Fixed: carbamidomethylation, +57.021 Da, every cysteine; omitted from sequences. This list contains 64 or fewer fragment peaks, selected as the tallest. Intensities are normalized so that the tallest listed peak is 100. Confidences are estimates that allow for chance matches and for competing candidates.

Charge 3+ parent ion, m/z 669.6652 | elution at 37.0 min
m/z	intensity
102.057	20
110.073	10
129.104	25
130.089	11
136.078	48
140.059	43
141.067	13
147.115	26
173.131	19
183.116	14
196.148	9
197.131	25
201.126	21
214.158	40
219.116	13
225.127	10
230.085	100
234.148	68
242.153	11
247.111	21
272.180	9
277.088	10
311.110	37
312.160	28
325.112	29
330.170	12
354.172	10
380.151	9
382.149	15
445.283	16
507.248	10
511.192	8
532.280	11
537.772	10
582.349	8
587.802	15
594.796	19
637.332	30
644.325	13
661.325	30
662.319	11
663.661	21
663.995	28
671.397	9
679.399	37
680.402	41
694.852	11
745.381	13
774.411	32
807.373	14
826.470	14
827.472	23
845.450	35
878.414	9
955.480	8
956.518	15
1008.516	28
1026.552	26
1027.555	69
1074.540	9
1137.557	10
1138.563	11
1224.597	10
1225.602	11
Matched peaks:
y1 +K 147.115
y2 +S 234.148
y5 +TGD 507.248
y7 +HY 807.373
y10 +GPI 1074.540
y10 2+ 537.772
y11 2+ +N 594.796
y12 2+ +V 644.325
y13 2+ +T 694.852
y14 2+ +T 745.381
b2 +QI 242.153
y1-H2O 129.104
y1-NH3 130.089
b2-NH3 225.127
b3-NH3 354.172
b16-H2O 2+ 878.414
a2 214.158
precursor-H2O 3+ 663.661
precursor-NH3 3+ 663.995
immonium E 102.057
immonium H 110.073
immonium Y 136.078
Ranking: {"QIEM(ox)TTVNGPIHYTGDSK": "confident"}
Mass error: +16.1 ppm | Share of listed intensity explained: 32% | Backbone bonds with an ion: 10 of 17 | Precursor neutral mass: 2005.974 Da | Order not shown by the fragments: Q1-I2, E3-M4, G9-I11, H12-Y13, T14-D16
Probable second peptide in the scan: YM(ox)AEFPHGQLK [z=2] - b2 311.110, b3 382.149, y4 445.283, b4 511.192, y6 679.399, y7 826.470, y9 1026.552

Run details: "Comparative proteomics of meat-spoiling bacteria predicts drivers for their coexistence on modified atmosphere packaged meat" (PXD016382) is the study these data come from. Sample details: material: bacterial cells; medium: meat simulation medium; time: exponential growth phase. Proteolysis: trypsin. The spectra come from Q Exactive HF-X, and fragmentation was by HCD.